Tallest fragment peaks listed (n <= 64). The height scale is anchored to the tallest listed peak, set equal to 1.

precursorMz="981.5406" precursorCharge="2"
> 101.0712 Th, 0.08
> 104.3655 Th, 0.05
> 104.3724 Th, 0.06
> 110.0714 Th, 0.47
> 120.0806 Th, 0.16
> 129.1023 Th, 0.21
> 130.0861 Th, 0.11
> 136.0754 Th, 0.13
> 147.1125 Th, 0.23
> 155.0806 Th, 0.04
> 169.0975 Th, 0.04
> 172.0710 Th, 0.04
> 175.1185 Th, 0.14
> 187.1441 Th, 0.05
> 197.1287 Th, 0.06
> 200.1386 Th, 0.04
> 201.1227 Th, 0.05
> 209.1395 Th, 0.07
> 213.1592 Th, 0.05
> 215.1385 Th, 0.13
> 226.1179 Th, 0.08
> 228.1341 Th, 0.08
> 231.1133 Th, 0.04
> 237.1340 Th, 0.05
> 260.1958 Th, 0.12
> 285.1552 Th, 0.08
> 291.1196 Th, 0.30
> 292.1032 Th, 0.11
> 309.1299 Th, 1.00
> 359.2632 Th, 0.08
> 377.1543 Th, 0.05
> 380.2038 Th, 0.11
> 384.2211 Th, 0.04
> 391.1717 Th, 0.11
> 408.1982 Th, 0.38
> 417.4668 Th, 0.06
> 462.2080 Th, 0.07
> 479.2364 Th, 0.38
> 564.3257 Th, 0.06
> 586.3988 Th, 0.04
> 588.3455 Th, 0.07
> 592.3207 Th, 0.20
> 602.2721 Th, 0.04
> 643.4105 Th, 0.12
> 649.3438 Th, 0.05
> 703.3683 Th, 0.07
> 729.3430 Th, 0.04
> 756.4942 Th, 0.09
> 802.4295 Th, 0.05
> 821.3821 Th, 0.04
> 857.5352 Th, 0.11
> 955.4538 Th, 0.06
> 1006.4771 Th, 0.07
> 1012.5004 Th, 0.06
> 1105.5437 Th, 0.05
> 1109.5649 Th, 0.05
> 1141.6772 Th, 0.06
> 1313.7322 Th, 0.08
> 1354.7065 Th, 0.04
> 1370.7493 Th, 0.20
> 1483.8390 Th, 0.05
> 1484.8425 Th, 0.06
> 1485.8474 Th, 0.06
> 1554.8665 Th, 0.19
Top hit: GNHVALGGDGQVTLGNIVIK - 99%
PTMs: none | Elemental formula: C85H144N26O27 | Theoretical neutral mass: 1961.0694 Da | Error: -1.4 ppm | Backbone bonds with an ion: 15 of 19 | Protein: ATP-dependent protease subunit HslV (hslV, Q7WQZ3) | Protein's organism: Bordetella bronchiseptica
Assigned peaks: 309.13 is b3, 110.07 is imm H, 408.20 is b4, 479.24 is b5, 291.12 is b3-18, 147.11 is y1, 129.10 is y1-18, 592.32 is b6, 1370.75 is y14, 1554.87 is y16, 215.14 is internal-TL, 643.41 is y6, 260.20 is y2, 380.20 is a4, 130.09 is y1-17, 857.54 is y8, 292.10 is b3-17, 391.17 is b4-17, 756.49 is y7, 285.16 is internal-GQV, 359.26 is y3, 1313.73 is y13, 101.07 is imm Q, 228.13 is internal-QV, 1006.48 is b11, 209.14 is internal-HV-28, 462.21 is b5-17, 564.33 is a6, 1141.68 is y11, 1485.85 is y15 2nd isotope, 1484.84 is y15 isotope, 197.13 is internal-TL-18, 187.14 is internal-TL-28, 1105.54 is b12, 649.34 is b7, 201.12 is internal-VT, 1483.84 is y15, 237.13 is internal-HV, 213.16 is internal-IV, 200.14 is internal-QV-28, 172.07 is b2, 384.22 is internal-GNIV, 586.40 is y5, 821.38 is b9

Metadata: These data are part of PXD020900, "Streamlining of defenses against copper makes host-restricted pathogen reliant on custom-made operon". The sample derives from Bordetella bronchiseptica. The sample: material: cells; medium: Stainer-Scholte medium. Digestion of the proteins employed trypsin. These spectra were measured on Q Exactive.